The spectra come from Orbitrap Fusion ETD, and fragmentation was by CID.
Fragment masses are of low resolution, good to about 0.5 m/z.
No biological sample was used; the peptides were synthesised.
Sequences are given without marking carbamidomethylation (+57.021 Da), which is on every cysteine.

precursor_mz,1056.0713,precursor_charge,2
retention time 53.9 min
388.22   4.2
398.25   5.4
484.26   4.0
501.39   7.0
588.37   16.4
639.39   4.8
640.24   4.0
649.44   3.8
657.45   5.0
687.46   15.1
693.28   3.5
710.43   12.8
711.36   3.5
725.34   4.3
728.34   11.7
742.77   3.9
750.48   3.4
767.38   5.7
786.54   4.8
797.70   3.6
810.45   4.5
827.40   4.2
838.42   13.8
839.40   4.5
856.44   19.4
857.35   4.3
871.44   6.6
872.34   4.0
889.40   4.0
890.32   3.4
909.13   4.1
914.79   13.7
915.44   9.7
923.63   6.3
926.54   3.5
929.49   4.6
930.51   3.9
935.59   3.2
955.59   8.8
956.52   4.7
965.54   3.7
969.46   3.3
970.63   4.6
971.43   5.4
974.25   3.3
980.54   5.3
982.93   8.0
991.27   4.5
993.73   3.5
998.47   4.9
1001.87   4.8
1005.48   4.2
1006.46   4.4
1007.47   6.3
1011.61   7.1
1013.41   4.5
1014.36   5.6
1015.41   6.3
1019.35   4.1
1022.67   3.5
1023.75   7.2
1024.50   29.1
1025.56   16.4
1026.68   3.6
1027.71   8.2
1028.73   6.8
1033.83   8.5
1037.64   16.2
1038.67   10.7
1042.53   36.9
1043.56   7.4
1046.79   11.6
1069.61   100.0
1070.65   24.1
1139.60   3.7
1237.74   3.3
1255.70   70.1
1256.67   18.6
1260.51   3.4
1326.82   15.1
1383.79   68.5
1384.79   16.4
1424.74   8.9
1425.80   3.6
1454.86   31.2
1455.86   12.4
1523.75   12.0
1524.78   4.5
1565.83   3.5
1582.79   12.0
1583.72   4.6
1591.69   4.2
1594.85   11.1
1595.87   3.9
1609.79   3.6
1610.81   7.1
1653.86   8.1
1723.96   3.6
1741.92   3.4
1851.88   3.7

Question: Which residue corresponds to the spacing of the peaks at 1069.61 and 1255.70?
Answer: gap=186.09; residue=tryptophan (W); residue mass=186.08

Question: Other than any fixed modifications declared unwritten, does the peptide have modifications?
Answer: The answer is no.

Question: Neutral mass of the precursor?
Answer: Take the m/z, subtract 1.00728, multiply what remains by 2, and you get 2110.128 Da.

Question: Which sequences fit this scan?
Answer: IGGTEAQAGAWPWVVSLQIK - near certain

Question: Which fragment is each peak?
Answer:
388.22  y3
484.26  y4-17
501.39  y4
588.37  y5
639.39  b7-18
657.45  b7
687.46  y6
710.43  b8-18
728.34  b8
767.38  b9-18
786.54  y7
838.42  b10-18
856.44  b10
857.35  b10 iso1
955.59  y8-17
956.52  y8-17 iso1
1024.50  b11-18
1025.56  b11-18 iso1
1042.53  b11
1043.56  b11 iso1
1069.61  y9
1070.65  y9 iso1
1139.60  b12
1237.74  y10-18
1255.70  y10
1256.67  y10 iso1
1326.82  y11
1383.79  y12
1384.79  y12 iso1
1424.74  b14
1425.80  b14 iso1
1454.86  y13
1455.86  y13 iso1
1523.75  b15
1524.78  b15 iso1
1565.83  y14-17
1582.79  y14
1583.72  y14 iso1
1610.81  b16
1653.86  y15
1723.96  b17
1851.88  b18

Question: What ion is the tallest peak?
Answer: It is y9 at m/z 1069.61: the last 9 residues (PWVVSLQIK), charge 1+.

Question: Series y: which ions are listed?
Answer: y3, y4, y5, y6, y7, y9, y10, y11, y12, y13, y14 and y15.